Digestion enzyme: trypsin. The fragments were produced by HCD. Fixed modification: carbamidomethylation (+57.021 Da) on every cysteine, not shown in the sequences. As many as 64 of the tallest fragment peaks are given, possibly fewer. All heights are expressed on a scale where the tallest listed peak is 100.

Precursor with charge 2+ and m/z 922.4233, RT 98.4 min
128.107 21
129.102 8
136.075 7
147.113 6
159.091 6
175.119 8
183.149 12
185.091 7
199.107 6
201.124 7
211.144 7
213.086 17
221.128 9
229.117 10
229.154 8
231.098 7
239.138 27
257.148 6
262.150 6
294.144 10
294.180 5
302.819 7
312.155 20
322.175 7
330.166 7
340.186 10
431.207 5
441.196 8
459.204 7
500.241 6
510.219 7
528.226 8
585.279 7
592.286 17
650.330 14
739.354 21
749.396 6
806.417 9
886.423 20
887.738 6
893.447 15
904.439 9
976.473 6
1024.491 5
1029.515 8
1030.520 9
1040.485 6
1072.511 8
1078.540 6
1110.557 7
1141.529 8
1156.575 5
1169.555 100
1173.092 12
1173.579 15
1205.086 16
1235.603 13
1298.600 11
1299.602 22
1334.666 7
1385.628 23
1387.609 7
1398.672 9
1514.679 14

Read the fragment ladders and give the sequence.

For the precursor at m/z 922.4233 in charge state 2+, the neutral mass is 1842.832 Da.

The y ions, taken from the C-terminus, build up from water plus a proton (19.018):
y1 175.119: +156.101 = R
y2 262.150: +87.031 = S
y ion 592.286: +330.136 = an unread stretch
y ion 739.354: +147.068 = F
y ion 886.423: +147.069 = F
y ion 1072.511: +186.088 = W
y ion 1169.555: +97.044 = P
y ion 1298.600: +129.045 = E
y ion 1385.628: +87.028 = S
y ion 1514.679: +129.051 = E
From the end of the y ladder to the whole peptide (MH+): 329.16 = an unread stretch

The b ladder begins at 1.007 (a proton) and is read from the N-terminus:
b2 231.098: +230.091 = a mass that would fit E + T, or M + V
b3 330.166: +99.068 = V
b4 459.204: +129.038 = E

Together the steps give <230.091>VESEPWFF<330.136>SR, with each open stretch written as its mass.

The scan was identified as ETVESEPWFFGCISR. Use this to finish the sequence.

- ET: calculated 230.090, observed 230.091
- GC[Carbamidomethyl]I: calculated 330.136, observed 330.136
Calculated mass 1842.825 Da; observed 1842.832 Da.

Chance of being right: 0.99
Annotation: y_1 at 175.119, y_2 at 262.150, y_5 at 592.286, y_6 at 739.354, y_7 at 886.423, y_8 at 1072.511, y_9 at 1169.555, y_9++ at 585.279, y_10 at 1298.600, y_11 at 1385.628, y_12 at 1514.679, b_2 at 231.098, b_3 at 330.166, b_4 at 459.204, b_2-H2O at 213.086, b_3-H2O at 312.155, b_4-H2O at 441.196, b_5-H2O at 528.226, internal TV at 201.124, internal VE at 229.117, internal PWF at 431.207, immonium W at 159.091